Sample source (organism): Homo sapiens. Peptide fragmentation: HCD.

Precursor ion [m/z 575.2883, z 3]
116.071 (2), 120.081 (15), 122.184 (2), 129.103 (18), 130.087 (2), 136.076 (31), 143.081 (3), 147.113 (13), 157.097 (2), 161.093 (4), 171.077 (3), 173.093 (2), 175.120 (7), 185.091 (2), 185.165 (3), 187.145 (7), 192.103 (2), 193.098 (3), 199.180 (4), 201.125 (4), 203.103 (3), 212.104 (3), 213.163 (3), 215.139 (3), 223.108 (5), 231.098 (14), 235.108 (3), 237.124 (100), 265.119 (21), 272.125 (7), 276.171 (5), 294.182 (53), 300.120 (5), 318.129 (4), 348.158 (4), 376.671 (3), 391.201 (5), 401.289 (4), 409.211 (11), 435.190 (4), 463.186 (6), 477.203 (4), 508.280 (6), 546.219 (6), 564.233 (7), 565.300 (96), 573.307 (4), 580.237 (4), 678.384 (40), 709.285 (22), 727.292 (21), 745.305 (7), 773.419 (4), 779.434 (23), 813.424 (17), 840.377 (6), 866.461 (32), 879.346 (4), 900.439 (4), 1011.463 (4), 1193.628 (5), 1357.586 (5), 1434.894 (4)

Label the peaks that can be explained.
120.081 is imm F, 129.103 is y1-18, 130.087 is y1-17, 136.076 is imm Y, 147.113 is y1, 157.097 is int(GV), 187.145 is int(TI-28), 201.125 is int(IS), 203.103 is int(TE-28), 215.139 is int(TI), 231.098 is int(TE), 237.124 is a2, 265.119 is b2, 272.125 is int(GVD), 276.171 is y2-18, 294.182 is y2, 300.120 is int(TES-18), 318.129 is int(TES), 348.158 is b3-18, 391.201 is y3-18, 409.211 is y3, 477.203 is b4-18, 508.280 is y4, 564.233 is b5-18, 565.300 is y5, 678.384 is y6, 727.292 is b6-18, 745.305 is b6, 779.434 is y7, 840.377 is b7-18, 866.461 is y8

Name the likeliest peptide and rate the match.
TYTESYISTIGVDFK
Certainty: 0.99

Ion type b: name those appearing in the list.
b2 and b6.

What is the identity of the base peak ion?
The ion a2 accounts for m/z 237.124: the first 2 residues (TY), charge 1+, minus CO.

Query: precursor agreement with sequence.
Calc. m/z 575.2857, error +4.5 ppm.

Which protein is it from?
Ras-related protein Rab-1A (RAB1A, P62820), residues 35 to 49; number of other genes with the same peptide: 1.